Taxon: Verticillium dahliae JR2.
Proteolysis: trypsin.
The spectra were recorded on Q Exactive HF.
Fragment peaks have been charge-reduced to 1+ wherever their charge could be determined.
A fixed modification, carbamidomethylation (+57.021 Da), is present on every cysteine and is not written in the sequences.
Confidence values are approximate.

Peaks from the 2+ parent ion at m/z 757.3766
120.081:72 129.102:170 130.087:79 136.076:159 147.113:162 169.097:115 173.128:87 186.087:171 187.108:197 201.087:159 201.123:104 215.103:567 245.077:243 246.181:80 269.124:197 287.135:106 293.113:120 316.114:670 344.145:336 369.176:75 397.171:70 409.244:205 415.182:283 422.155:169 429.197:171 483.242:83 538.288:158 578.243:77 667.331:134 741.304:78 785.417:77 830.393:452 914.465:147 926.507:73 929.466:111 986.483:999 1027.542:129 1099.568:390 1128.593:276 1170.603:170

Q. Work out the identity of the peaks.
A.
y1 +K: 147.113
y2 +V: 246.181
y3 +Y: 409.244
y4 +E: 538.288
y5 +E: 667.331
y6 +Y: 830.393
y7 +V: 929.466
y8 +G: 986.483
y9 +L: 1099.568
y10 +A: 1170.603
b2 +VD: 215.103
b3 +E: 344.145
b4 +A: 415.182
y1-H2O: 129.102
y1-NH3: 130.087
b4-H2O: 397.171
a2: 187.108
internal-EA: 201.087
internal-DE: 245.077
internal-YE: 293.113
internal-DEA: 316.114
internal-YEE: 422.155
internal-DEAL: 429.197
imm(Y): 136.076

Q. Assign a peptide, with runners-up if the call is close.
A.
- VDEALGVYEEYVK | 99%

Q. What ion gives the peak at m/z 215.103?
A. You are looking at b2 at m/z 215.103, which corresponds to the first 2 residues (VD), charge 1+.

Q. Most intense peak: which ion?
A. At m/z 986.483: y8, corresponding to the last 8 residues (GVYEEYVK), charge 1+.

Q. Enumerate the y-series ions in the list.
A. y1, y2, y3, y4, y5, y6, y7, y8, y9 and y10.